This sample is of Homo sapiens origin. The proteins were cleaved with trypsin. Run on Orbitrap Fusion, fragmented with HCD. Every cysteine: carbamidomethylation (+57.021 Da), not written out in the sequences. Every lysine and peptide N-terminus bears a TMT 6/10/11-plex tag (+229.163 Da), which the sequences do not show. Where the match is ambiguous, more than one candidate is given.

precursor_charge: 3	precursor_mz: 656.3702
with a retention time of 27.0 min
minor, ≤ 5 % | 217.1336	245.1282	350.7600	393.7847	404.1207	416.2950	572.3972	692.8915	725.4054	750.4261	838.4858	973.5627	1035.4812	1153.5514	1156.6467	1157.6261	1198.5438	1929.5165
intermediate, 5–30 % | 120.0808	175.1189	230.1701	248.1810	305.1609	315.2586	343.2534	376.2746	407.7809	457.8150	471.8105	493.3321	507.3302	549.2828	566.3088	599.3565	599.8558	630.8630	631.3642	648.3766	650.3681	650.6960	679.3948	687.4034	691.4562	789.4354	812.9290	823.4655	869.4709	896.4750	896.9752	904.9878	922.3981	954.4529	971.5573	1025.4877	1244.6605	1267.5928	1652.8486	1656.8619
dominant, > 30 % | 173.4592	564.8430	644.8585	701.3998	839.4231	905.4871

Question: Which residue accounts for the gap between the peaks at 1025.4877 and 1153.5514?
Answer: The step is 128.0637; glutamine (Q) has residue mass 128.0586 and matches it.

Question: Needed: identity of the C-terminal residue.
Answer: R, that is, arginine.

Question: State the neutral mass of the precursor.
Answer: The value is 1966.089 Da, the product of (m/z − 1.00728) and 3.

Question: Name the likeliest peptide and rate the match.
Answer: IKNQADCIPFFR - firm

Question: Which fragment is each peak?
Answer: y1 = 175.1189, y4 = 566.3088, y5 = 679.3948, y6 = 839.4231, y7 = 954.4529, y8 = 1025.4877, y9 = 1153.5514, y10 = 1267.5928, y11++ = 812.9290, b1 = 343.2534, b2++ = 350.7600, b3++ = 407.7809, b4++ = 471.8105, b5++ = 507.3302, b6++ = 564.8430, b7++ = 644.8585, b8++ = 701.3998, b10++ = 823.4655, y2-NH3 = 305.1609, y4-NH3 = 549.2828, b8-NH3++ = 692.8915, a1 = 315.2586, p-H2O+++ = 650.3681, p-NH3+++ = 650.6960, internal PF-CO = 217.1336, internal PF = 245.1282, Imm-F = 120.0808, tag ion = 230.1701